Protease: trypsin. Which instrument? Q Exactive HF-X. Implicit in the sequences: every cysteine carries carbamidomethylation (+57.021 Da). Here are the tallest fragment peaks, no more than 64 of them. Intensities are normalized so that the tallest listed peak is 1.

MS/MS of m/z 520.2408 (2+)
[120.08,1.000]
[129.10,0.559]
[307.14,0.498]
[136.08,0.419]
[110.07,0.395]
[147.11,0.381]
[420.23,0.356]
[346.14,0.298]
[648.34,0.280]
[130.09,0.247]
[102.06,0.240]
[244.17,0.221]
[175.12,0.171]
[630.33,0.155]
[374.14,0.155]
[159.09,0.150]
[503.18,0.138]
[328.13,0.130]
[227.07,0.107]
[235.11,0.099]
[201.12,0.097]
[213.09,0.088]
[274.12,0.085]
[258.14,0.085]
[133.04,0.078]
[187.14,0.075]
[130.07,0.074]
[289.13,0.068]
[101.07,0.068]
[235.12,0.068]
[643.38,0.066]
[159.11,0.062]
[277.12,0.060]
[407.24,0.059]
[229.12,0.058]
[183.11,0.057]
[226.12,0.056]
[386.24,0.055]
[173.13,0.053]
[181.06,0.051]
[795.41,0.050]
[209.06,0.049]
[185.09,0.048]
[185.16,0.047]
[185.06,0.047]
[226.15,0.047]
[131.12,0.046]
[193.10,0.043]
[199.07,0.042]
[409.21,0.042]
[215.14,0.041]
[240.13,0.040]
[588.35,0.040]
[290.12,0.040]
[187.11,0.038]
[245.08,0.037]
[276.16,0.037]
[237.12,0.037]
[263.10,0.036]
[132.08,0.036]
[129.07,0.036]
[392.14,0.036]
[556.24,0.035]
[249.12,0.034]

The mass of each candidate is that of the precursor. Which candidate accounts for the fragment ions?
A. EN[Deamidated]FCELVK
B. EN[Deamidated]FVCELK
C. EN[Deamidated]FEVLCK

The peptide is EN[Deamidated]FEVLCK (C).

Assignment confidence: secure, 98%
Fragment assignments: 120.08 is F immonium, 129.10 is y1-H2O+, 307.14 is y2+, 147.11 is y1+, 420.23 is y3+, 648.34 is y5+, 130.09 is y1-NH3+, 102.06 is a1+, 630.33 is y5-H2O+, 374.14 is b3-H2O+, 503.18 is b4-H2O+, 227.07 is b2-H2O+, 235.11 is int(N[Deamidated]F-CO), 201.12 is int(EV-CO), 274.12 is int(LC), 133.04 is C(cam) immonium, 289.13 is y2-H2O+, 277.12 is int(FE), 229.12 is int(EV), 795.41 is y6+, 290.12 is y2-NH3+, 245.08 is b2+, 263.10 is int(N[Deamidated]F), 392.14 is b3+, 249.12 is int(FE-CO)